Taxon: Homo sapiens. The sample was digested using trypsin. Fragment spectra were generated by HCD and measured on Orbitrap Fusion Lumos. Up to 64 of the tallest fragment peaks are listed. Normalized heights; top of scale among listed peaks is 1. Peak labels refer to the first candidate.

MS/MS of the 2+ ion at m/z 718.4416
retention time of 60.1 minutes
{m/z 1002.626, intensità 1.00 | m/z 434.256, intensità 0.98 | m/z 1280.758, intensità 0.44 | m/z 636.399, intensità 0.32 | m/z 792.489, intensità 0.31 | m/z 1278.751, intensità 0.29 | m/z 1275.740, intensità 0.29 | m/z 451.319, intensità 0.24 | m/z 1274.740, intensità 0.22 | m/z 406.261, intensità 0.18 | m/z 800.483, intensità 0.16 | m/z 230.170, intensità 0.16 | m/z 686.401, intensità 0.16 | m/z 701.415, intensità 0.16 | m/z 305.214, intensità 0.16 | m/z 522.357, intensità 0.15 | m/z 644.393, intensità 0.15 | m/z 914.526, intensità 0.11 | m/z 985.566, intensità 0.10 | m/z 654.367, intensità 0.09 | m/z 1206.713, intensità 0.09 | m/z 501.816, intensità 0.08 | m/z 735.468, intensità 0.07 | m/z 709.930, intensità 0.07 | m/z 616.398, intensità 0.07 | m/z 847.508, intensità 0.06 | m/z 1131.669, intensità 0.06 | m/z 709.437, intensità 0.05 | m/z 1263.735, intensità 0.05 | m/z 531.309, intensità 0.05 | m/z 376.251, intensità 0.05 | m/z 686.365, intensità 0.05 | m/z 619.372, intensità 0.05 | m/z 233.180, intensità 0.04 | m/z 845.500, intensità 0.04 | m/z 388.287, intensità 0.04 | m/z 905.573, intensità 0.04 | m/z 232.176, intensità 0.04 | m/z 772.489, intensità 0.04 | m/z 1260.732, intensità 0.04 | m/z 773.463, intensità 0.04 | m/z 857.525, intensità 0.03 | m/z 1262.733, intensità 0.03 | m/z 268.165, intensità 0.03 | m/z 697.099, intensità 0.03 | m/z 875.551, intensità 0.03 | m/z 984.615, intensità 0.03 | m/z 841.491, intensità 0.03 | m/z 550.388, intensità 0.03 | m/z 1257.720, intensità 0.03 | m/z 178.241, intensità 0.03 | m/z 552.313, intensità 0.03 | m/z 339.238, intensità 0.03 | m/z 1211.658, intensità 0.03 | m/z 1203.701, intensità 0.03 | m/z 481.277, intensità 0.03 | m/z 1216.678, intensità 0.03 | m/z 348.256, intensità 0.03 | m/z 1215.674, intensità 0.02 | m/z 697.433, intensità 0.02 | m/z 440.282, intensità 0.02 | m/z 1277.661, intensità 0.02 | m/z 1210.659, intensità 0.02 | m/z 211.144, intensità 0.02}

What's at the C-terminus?
K, lysine.

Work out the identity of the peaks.
y1 (451.319); y2 (522.357); y3 (636.399); y4 (735.468); y5 (792.489); y6 (905.573); y7 (1002.626); y7²⁺ (501.816); b1 (434.256); b2 (531.309); b3 (644.393); b4 (701.415); b5 (800.483); b6 (914.526); b7 (985.566); y3-NH3 (619.372); a1 (406.261); a3 (616.398); a5 (772.489); parent-H2O²⁺ (709.437); parent-NH3²⁺ (709.930); internal PL (211.144); internal PLG (268.165); internal PLGVN (481.277); internal PLGVNA (552.313); cleaved tag (305.214)

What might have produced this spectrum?
[TMTpro]-EPLGVNAK[TMTpro]
Probability: 99%